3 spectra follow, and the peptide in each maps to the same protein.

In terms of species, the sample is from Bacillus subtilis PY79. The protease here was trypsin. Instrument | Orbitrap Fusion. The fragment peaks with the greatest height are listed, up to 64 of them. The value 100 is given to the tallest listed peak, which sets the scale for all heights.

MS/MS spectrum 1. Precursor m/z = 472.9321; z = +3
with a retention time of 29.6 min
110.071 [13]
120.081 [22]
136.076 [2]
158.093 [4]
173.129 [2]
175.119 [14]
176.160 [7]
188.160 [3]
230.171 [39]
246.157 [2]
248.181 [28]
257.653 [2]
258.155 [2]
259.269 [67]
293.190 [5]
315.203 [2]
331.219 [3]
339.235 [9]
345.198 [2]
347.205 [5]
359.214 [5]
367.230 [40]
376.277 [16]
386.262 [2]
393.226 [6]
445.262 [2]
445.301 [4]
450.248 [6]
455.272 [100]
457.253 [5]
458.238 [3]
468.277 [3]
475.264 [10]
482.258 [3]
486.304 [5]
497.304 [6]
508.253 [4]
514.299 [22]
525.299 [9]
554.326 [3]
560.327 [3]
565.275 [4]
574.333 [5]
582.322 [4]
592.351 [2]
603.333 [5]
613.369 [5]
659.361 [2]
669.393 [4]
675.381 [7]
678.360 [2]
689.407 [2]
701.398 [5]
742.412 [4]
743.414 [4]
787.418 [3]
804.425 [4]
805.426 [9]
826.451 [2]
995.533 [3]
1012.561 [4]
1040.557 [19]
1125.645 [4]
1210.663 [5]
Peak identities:
m/z 110.071: imm H
m/z 120.081: imm F
m/z 158.093: y1-NH3
m/z 175.119: y1
m/z 230.171: tag ion
m/z 246.157: y2
m/z 257.653: b2++
m/z 339.235: a1
m/z 347.205: y3
m/z 367.230: b1
m/z 457.253: y4-H2O
m/z 458.238: y4-NH3
m/z 475.264: y4
m/z 486.304: a2
m/z 514.299: b2
m/z 574.333: y5
m/z 613.369: b3
m/z 675.381: y6
m/z 742.412: b4
m/z 804.425: y7
Putative peptide: (tmt)-HFVETVQTAR (0.99)

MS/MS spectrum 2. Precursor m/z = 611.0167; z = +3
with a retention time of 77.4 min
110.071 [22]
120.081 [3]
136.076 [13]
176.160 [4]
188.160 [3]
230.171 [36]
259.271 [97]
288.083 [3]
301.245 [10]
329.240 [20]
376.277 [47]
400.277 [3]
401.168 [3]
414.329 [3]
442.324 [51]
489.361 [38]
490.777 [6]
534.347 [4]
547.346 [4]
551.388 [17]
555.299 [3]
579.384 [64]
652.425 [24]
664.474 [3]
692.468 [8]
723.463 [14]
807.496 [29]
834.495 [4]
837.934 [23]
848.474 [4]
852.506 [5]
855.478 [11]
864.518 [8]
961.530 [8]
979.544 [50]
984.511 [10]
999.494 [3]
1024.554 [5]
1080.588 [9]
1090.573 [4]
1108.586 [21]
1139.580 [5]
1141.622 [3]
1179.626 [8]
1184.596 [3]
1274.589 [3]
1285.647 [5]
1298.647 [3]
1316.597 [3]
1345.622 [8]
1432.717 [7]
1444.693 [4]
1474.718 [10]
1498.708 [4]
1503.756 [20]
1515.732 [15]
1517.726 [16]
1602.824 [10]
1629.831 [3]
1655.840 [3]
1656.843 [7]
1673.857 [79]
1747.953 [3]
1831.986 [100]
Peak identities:
m/z 110.071: imm H
m/z 136.076: imm Y
m/z 230.171: tag ion
m/z 288.083: internal-DGD
m/z 301.245: a1
m/z 329.240: b1
m/z 376.277: y1
m/z 401.168: internal-LDGD
m/z 414.329: a2
m/z 442.324: b2
m/z 489.361: y2
m/z 551.388: a3
m/z 579.384: b3
m/z 652.425: y3
m/z 664.474: a4
m/z 692.468: b4
m/z 723.463: y4
m/z 807.496: b5
m/z 834.495: y5-H2O
m/z 852.506: y5
m/z 864.518: b6
m/z 961.530: b7-H2O
m/z 979.544: b7
m/z 1024.554: y7
m/z 1080.588: a8
m/z 1090.573: b8-H2O
m/z 1108.586: b8
m/z 1139.580: y8
m/z 1179.626: b9
Putative peptide: (tmt)-VLHLDGDEAYLK(tmt) (0.99)

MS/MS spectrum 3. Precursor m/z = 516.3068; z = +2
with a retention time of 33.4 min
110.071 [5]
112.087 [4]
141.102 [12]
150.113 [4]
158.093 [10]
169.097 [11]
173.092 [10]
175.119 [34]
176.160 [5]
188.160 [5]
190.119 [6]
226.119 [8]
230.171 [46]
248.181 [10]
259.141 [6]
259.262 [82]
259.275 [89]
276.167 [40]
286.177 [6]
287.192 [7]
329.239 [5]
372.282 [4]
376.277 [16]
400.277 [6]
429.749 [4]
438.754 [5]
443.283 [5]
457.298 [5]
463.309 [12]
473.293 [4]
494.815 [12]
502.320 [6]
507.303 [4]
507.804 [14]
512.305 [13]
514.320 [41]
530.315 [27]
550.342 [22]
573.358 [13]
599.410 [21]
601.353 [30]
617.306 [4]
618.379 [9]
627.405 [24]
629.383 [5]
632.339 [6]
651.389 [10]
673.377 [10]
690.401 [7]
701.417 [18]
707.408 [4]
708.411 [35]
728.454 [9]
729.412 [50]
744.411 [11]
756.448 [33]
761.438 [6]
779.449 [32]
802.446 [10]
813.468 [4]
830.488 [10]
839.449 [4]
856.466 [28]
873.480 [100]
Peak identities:
m/z 112.087: imm R-NH3
m/z 158.093: y1-NH3
m/z 175.119: y1
m/z 230.171: tag ion
m/z 259.141: y2-NH3
m/z 276.167: y2
m/z 287.192: b1
m/z 372.282: a2
m/z 400.277: b2
m/z 457.298: b3
m/z 507.303: precursor-H2O++
m/z 514.320: b4
m/z 599.410: a5
m/z 627.405: b5
m/z 632.339: y6
m/z 728.454: a6
m/z 756.448: b6
Putative peptide: (tmt)-GLGGIETR (0.99)

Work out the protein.
Sporulation-specific protease YabG (yabG, P37548).

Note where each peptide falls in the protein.
VLHLDGDEAYLK (111-122), HFVETVQTAR (187-196), GLGGIETR (271-278).

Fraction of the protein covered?
Of 290 residues, they cover 30 (10%).